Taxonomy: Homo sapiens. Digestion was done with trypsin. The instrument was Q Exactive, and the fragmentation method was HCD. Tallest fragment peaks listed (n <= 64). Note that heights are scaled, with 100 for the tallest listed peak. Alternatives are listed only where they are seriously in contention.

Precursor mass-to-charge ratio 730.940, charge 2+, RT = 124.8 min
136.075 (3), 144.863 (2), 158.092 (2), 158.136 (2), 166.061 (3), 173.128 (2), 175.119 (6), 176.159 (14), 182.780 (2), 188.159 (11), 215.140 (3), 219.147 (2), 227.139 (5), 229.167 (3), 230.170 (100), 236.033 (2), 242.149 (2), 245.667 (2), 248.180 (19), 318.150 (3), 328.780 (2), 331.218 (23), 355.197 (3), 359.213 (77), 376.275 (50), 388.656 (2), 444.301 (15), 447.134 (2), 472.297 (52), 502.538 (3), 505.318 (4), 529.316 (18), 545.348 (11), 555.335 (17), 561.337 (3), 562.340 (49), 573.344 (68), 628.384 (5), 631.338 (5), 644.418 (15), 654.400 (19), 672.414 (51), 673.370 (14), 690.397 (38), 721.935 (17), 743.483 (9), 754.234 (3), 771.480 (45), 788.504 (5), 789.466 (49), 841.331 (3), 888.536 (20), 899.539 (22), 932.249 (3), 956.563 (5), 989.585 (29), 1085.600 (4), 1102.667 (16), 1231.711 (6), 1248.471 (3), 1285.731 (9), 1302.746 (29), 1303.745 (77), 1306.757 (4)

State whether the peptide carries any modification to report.
Yes. Mods: a TMT 6/10/11-plex tag on the N-terminus and a TMT 6/10/11-plex tag on K9.

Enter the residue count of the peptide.
9 residues long.

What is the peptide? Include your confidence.
[+229.1629]-ELTVVQGEK[+229.1629], very strong

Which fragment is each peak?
{"215.140": "int LT", "230.170": "whole tag", "331.218": "a1", "359.213": "b1", "376.275": "y1", "444.301": "a2", "472.297": "b2", "505.318": "y2", "545.348": "a3", "555.335": "b3-H2O", "562.340": "y3", "573.344": "b3", "644.418": "a4", "654.400": "b4-H2O", "672.414": "b4", "673.370": "y4-NH3", "690.397": "y4", "721.935": "precursor-H2O++", "743.483": "a5", "771.480": "b5", "789.466": "y5", "888.536": "y6", "899.539": "b6", "956.563": "b7", "989.585": "y7", "1085.600": "b8", "1102.667": "y8"}